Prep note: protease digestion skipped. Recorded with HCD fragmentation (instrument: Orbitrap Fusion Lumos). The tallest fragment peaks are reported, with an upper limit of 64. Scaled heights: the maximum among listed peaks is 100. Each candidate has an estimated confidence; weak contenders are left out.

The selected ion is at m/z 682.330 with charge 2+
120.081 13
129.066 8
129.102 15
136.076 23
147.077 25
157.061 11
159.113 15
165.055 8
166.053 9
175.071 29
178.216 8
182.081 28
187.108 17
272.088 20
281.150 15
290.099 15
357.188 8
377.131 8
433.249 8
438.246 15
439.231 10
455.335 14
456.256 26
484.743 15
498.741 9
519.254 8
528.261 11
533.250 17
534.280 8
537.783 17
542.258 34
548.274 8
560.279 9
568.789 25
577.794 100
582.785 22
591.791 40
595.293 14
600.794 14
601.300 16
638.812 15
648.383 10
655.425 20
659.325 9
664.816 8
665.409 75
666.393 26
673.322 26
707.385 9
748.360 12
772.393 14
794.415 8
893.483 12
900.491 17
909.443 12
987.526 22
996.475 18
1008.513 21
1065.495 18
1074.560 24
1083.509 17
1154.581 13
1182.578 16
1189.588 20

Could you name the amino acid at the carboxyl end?
Y (tyrosine).

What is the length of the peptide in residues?
12 residues in total.

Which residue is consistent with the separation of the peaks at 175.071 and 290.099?
A difference of 115.028 is observed; it matches aspartate (D), residue mass 115.027.

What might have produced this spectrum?
1) SSDSSKRTFSVY, probability 99%

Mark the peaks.
120.081 imm F; 136.076 imm Y; 147.077 a2; 157.061 b2-18; 159.113 int. SV-28; 175.071 b2; 182.081 y1; 187.108 int. SV; 272.088 b3-18; 281.150 y2; 290.099 b3; 377.131 b4; 498.741 b9^2+; 533.250 b10-18^2+; 537.783 y9^2+; 542.258 b10^2+; 582.785 b11-18^2+; 591.791 b11^2+; 595.293 y10^2+; 638.812 y11^2+; 673.322 p-18^2+; 748.360 b7; 772.393 y6; 900.491 y7; 987.526 y8; 996.475 b9; 1065.495 b10-18; 1074.560 y9; 1083.509 b10; 1154.581 a11; 1182.578 b11; 1189.588 y10

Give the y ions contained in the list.
y1, y2, y6, y7, y8, y9, y10 and y11.